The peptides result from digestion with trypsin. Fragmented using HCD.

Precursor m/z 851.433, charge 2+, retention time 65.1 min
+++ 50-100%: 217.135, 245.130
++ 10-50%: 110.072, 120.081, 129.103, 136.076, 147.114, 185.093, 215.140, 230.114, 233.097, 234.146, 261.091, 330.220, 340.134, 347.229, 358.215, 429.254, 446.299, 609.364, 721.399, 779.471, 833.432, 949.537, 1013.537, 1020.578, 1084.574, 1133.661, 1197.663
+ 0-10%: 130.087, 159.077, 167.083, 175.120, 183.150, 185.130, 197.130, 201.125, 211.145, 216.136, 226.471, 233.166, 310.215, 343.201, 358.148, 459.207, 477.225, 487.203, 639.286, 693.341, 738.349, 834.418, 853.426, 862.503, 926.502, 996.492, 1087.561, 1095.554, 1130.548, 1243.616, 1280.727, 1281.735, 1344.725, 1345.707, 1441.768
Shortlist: {"EMPFIASM(ox)GIYVISK": "99%"}
PTMs: oxidation on M8; Calculated monoisotopic mass: 1700.8518 Da; Share of listed intensity explained: 75%; Bond coverage: 12 of 14; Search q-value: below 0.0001; Order not fixed by the main ion series: E1-M2, G9-I10
Matched peaks: 120.081 [F immonium], 129.103 [y1-H2O], 130.087 [y1-NH3], 136.076 [Y immonium], 147.114 [y1], 159.077 [int(AS)], 185.130 [int(IA)], 201.125 [int(IS)], 216.136 [y2-H2O], 217.135 [int(PF-CO)], 233.097 [a2], 234.146 [y2], 245.130 [int(PF)], 261.091 [b2], 340.134 [b3-H2O], 347.229 [y3], 358.148 [b3], 358.215 [int(PFI)], 429.254 [int(PFIA)], 446.299 [y4], 487.203 [b4-H2O], 609.364 [y5], 721.399 [y13^2+], 779.471 [y7], 862.503 [y8-CH4SO], 926.502 [y8], 949.537 [y9-CH4SO], 1013.537 [y9], 1020.578 [y10-CH4SO], 1084.574 [y10], 1133.661 [y11-CH4SO], 1197.663 [y11], 1280.727 [y12-CH4SO], 1281.735 [y12-CH4SO isotope], 1344.725 [y12], 1441.768 [y13]